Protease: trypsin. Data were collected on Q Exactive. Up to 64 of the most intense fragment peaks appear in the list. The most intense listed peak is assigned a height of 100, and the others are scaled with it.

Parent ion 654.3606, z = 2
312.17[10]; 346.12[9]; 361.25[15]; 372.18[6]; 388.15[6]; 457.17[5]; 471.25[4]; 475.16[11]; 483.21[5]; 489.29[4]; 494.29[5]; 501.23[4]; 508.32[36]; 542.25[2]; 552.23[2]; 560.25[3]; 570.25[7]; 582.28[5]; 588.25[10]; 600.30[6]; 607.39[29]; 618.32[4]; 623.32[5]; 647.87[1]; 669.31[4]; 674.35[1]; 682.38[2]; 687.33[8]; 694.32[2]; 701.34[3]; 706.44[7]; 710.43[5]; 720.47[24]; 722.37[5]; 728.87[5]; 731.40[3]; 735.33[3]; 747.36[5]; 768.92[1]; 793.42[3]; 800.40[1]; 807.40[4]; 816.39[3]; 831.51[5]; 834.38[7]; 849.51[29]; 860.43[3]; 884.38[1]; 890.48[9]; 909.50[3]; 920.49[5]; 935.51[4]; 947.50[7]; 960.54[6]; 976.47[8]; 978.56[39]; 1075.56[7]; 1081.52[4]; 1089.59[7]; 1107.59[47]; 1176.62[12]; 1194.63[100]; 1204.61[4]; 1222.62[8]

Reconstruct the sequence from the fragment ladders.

The 2+ precursor at m/z 654.3606 corresponds to a neutral mass of 1306.707 Da.

From the C-terminus, the y series, with water plus one proton (19.018) as its origin:
y? 361.25: +342.23 = a gap (residues unknown)
y? 508.32: +147.07 = F
y? 607.39: +99.07 = V
y? 720.47: +113.08 = L/I
y? 849.51: +129.04 = E
y? 978.56: +129.05 = E
y? 1107.59: +129.03 = E
y? 1194.63: +87.04 = S
Delta (MH+ - last y): 113.08 = L/I

b series (read from the N-terminus; start 1.007, a proton):
b? 588.25: +587.24 = a gap (residues unknown)
b? 701.34: +113.09 = L/I
b? 800.40: +99.06 = V

Putting the steps together: LSEEELVF[342.23 Da]. This is not a full sequence. L = Leu or Ile.

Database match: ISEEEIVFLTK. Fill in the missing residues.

The gap of 342.23 is LTK, calculated 342.227.
Its calculated mass is 1306.702 Da, and the precursor gives 1306.707.

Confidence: almost certain
Fragment assignments:
361.25: y3
372.18: internal EEI
471.25: internal EEIV
508.32: y4
570.25: b5-H2O
588.25: b5
607.39: y5
701.34: b6
720.47: y6
800.40: b7
831.51: y7-H2O
849.51: y7
960.54: y8-H2O
978.56: y8
1089.59: y9-H2O
1107.59: y9
1176.62: y10-H2O
1194.63: y10